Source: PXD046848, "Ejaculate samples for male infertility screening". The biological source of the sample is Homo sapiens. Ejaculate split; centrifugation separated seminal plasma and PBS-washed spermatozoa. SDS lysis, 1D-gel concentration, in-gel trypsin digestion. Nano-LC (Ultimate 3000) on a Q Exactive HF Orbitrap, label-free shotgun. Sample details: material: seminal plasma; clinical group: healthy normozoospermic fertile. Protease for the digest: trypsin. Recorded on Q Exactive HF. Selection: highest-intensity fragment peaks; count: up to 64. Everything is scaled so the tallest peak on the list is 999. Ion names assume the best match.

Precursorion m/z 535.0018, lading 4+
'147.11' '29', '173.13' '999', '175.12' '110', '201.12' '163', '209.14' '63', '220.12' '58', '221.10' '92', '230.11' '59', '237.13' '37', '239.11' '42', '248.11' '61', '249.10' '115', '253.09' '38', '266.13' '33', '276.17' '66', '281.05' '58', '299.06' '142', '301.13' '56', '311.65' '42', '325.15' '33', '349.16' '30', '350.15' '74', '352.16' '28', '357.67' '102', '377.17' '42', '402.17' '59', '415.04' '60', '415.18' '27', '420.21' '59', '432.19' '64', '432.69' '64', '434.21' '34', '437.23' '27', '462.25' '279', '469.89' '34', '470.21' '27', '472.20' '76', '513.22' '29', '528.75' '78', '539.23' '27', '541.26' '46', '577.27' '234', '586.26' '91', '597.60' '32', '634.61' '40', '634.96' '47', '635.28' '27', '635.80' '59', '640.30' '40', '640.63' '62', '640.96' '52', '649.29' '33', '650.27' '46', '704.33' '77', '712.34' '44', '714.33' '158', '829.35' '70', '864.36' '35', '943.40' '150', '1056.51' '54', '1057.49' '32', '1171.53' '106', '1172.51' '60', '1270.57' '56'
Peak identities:
175.12 → y1
276.17 → y2
462.25 → y3
577.27 → y4
714.33 → y5
357.67 → y5++
829.35 → y6
415.18 → y6++
943.40 → y7
472.20 → y7++
1056.51 → y8
528.75 → y8++
1171.53 → y9
586.26 → y9++
1270.57 → y10
635.80 → y10++
704.33 → y11++
469.89 → y11+++
201.12 → b2
434.21 → b7++
541.26 → b9++
712.34 → b12++
173.13 → a2
209.14 → int HV-CO
221.10 → int HT-H2O
237.13 → int HV
239.11 → int HT
253.09 → int DH
266.13 → int QH
301.13 → int YH
352.16 → int HVD
402.17 → int HTY
Ranking:
1. SIQHTYHVDINDHDWTR | secure
Molecular formula: C93H133N29O30; Mass error: +0.4 ppm; Backbone bonds with an ion: 12 of 16; Protein's organism: Homo sapiens; Residues the ladder does not order: S1-I2, Q3-Y6